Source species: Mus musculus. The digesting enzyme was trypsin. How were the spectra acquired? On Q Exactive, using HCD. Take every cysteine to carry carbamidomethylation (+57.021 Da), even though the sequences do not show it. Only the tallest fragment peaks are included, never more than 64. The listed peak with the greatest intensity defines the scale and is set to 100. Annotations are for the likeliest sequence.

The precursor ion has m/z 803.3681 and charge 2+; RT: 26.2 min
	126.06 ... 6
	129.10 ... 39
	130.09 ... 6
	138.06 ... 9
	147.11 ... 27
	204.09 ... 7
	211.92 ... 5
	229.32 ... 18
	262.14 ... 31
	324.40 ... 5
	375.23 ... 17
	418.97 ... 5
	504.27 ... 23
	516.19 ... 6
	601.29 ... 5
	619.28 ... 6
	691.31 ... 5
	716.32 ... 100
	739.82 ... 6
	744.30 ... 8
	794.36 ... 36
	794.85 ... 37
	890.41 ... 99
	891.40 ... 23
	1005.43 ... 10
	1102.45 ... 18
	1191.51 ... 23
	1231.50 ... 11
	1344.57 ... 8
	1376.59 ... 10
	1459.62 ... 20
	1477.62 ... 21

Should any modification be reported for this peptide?
No, nothing to report.

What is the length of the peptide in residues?
Number of residues: 15.

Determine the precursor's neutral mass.
1604.722 Da, from (m/z − 1.00728) × 2.

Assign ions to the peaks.
* 129.10 = y1-H2O
* 130.09 = y1-NH3
* 147.11 = y1
* 262.14 = y2
* 375.23 = y3
* 504.27 = y4
* 516.19 = int. PSSDE
* 601.29 = b6
* 619.28 = y5
* 716.32 = b7
* 794.36 = prec-H2O++
* 794.85 = prec-NH3++
* 890.41 = y8
* 1005.43 = y9
* 1102.45 = b11
* 1191.51 = y11
* 1231.50 = b12
* 1344.57 = b13
* 1376.59 = y13
* 1459.62 = b14
* 1477.62 = y14

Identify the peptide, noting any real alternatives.
KTGQGEDPSSDELDK
Reliability: 0.99

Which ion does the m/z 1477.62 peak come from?
That peak, m/z 1477.62, is y14: the last 14 residues (TGQGEDPSSDELDK), charge 1+.